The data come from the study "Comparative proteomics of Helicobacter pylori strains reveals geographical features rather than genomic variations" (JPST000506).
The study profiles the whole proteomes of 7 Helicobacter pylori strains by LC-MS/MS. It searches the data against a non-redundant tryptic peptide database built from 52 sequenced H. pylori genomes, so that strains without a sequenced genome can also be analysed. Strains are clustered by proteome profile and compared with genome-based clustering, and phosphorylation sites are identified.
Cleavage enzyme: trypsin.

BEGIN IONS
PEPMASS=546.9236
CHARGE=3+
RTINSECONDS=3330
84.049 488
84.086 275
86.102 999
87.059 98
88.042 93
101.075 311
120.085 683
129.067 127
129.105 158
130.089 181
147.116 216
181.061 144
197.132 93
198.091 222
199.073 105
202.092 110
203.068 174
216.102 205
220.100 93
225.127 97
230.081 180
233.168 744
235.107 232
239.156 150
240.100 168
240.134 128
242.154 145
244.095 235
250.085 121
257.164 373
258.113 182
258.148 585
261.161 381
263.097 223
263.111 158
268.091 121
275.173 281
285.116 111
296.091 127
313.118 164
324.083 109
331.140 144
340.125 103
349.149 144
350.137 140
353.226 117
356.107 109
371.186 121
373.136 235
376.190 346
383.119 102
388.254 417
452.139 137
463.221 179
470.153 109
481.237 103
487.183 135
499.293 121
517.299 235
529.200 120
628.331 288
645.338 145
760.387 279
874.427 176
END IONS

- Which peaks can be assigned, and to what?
  275.173 is y2, 388.254 is y3, 517.299 is y4, 760.387 is y6, 874.427 is y7, 481.237 is y8^2+, 261.161 is b2, 376.190 is b3, 463.221 is b4, 130.089 is y1-17, 257.164 is y2-18, 258.148 is y2-17, 499.293 is y4-18, 628.331 is y5-17, 233.168 is a2, 350.137 is int(FDS), 373.136 is int(DQE), 487.183 is int(NDQE)

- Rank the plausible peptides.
  IFDSQSSNDQELQK
Est. probability: 0.99